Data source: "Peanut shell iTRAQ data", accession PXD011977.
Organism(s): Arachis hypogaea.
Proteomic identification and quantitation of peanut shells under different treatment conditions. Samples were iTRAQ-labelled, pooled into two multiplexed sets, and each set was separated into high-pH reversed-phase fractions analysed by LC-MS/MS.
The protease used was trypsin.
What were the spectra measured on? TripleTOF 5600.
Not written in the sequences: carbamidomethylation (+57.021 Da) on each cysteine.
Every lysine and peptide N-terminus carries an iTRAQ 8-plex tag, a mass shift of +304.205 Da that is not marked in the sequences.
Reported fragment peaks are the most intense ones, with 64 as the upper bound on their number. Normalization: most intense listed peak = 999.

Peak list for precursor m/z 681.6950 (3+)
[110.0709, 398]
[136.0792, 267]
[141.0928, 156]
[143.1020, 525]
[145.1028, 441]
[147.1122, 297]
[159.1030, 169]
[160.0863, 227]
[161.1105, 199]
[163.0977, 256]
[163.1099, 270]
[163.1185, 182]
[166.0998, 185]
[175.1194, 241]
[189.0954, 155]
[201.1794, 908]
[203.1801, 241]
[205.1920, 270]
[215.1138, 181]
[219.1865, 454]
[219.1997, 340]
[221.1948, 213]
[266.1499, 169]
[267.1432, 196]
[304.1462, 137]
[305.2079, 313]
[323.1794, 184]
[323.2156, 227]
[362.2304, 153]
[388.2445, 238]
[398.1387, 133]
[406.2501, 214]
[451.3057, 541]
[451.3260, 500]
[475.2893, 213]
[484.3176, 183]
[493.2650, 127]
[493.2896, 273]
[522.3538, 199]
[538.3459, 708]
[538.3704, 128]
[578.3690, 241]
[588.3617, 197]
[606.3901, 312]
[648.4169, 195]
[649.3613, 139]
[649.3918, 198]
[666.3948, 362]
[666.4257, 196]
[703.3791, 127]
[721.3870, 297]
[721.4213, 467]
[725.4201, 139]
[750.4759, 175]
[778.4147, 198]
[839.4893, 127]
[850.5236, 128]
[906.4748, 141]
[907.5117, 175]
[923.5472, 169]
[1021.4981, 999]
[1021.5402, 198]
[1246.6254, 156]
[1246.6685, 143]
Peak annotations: 451.3260: y_1 +K, 538.3459: y_2 +S, 666.3948: y_3 +Q, 923.5472: y_6 +GSI, 406.2501: b_1 +T, 493.2896: b_2 +S, 721.3870: b_4 +ID, 778.4147: b_5 +G, 906.4748: b_6 +Q, 1021.4981: b_7 +D, 649.3918: y_3-NH3, 475.2893: b_2-H2O, 588.3617: b_3-H2O, 703.3791: b_4-H2O, 1246.6254: b_10-H2O, 578.3690: a_3, 305.2079: intact tag
Rank 1: TSIDGQDVGSIQSK - high
Modifications: only the fixed ones; Calculated mass: 2042.1105 Da; Precursor error: -23.2 ppm; Intensity explained: 31%; Protein: Chalcone isomerase domain-containing protein (Ahy_B06g079980, A0A444YGX3); Location: 241-254; Neutral mass: 2042.063 Da